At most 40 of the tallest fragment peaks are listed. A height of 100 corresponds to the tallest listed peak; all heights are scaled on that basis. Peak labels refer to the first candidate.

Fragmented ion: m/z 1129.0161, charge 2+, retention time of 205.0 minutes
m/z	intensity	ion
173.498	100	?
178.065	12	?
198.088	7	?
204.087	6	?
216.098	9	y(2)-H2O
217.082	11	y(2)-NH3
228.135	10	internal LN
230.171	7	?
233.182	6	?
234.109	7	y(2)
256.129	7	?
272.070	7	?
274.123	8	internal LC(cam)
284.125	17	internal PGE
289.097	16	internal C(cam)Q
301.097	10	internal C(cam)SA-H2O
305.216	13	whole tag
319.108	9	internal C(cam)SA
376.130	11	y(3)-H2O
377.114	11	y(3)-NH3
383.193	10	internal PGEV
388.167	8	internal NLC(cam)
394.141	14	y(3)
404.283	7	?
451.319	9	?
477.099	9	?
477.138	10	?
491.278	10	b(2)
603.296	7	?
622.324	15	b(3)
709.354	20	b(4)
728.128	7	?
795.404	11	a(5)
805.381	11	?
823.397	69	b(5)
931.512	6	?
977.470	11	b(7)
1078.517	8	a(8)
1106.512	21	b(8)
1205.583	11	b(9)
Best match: (tmtpro)-GEMSNPGEVC(cam)SALNLC(cam)QS
P(correct): 0.99
Elemental formula: C84[13C]7H150N24[15N]2O34S3; Calculated mass: 2256.0145 Da; Explained intensity: 61%; Cleavages seen: 9 of 17; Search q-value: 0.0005; Protein match: Prosaposin (Psap, Q61207); Protein positions: 123-140; Taxon: Mus musculus; Peptide ends: one end was not made by the enzyme

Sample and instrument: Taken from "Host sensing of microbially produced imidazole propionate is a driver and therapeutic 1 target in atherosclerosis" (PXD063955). Biological source: Mus musculus. The digest was prepared with trypsin. The peptide ions were fragmented by HCD; the mass spectrometer was Orbitrap Fusion.